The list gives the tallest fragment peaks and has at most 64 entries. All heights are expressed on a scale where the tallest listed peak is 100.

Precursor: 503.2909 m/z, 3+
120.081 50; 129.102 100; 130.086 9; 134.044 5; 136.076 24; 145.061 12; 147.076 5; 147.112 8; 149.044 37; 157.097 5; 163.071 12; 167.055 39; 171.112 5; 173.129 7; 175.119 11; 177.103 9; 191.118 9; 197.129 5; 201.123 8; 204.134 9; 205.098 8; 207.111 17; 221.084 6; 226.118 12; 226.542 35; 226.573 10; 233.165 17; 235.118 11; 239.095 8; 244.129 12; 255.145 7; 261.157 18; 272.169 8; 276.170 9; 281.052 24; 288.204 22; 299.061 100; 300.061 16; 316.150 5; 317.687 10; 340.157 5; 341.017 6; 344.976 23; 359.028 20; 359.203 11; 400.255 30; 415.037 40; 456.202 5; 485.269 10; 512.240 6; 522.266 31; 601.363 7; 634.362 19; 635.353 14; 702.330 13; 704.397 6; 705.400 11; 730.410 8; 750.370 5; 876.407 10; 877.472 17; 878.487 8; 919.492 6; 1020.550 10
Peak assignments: 120.081 = imm. F, 129.102 = y1-H2O, 130.086 = y1-NH3, 147.112 = y1, 204.134 = y2, 233.165 = a2, 261.157 = b2, 317.687 = y6(2+), 400.255 = y4, 634.362 = y6, 704.397 = b6, 705.400 = y7, 919.492 = y9, 1020.550 = y10
Peptide candidates:
1. IFKVTDVAPHPVGK (99%)
Elemental formula: C71H114N18O18
Monoisotopic mass: 1506.8558 Da
Precursor error: -3.3 ppm
Bond coverage: 9 of 13
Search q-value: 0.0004
Species: Fervidobacterium changbaicum
Neutral mass: 1506.851 Da
Order not shown by the fragments: I1-F2, K3-V4, P9-H10, P11-V12

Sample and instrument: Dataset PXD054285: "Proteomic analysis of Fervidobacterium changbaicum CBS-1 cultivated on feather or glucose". The sample was sourced from Fervidobacterium changbaicum. Experimental condition: strain: CBS-1; genome: CP026721. Proteins were digested with trypsin. Measured on Orbitrap Exploris 480.